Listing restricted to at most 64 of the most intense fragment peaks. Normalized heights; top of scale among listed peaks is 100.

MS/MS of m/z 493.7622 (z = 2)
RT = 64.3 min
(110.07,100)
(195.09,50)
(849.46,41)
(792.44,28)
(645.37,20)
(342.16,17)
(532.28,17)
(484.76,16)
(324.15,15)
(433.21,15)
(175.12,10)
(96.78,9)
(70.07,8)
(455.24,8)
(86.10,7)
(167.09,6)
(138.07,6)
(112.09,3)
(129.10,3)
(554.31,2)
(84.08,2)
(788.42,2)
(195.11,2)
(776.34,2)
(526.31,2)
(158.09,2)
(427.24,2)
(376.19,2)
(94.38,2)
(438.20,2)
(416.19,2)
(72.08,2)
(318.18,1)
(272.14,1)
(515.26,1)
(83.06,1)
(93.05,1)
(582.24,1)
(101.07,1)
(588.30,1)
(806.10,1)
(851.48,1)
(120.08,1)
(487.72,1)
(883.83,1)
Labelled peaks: 175.12: y1 +R, 376.19: y3 +SN, 433.21: y4 +G, 532.28: y5 +V, 645.37: y6 +L, 792.44: y7 +F, 849.46: y8 +G, 195.09: b2 +HG, 342.16: b3 +F, 455.24: b4 +L, 554.31: b5 +V, 158.09: y1-NH3, 272.14: y2-NH3, 416.19: y4-NH3, 515.26: y5-NH3, 324.15: b3-H2O, 167.09: a2, 427.24: a4, 526.31: a5, 484.76: precursor-H2O^2, 318.18: internal-GFL, 72.08: Imm-V, 86.10: Imm-L/I, 110.07: Imm-H, 112.09: Imm-R-NH3, 120.08: Imm-F
Possible peptides:
#1 HGFLVGSNR (very high, 99%)
Molecular formula: C43H67N15O12; Theoretical neutral mass: 985.5094 Da; Bonds covered: 7 of 8

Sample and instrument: The proteins had been digested by trypsin. Fragmentation was carried out by HCD, with Q Exactive as the instrument.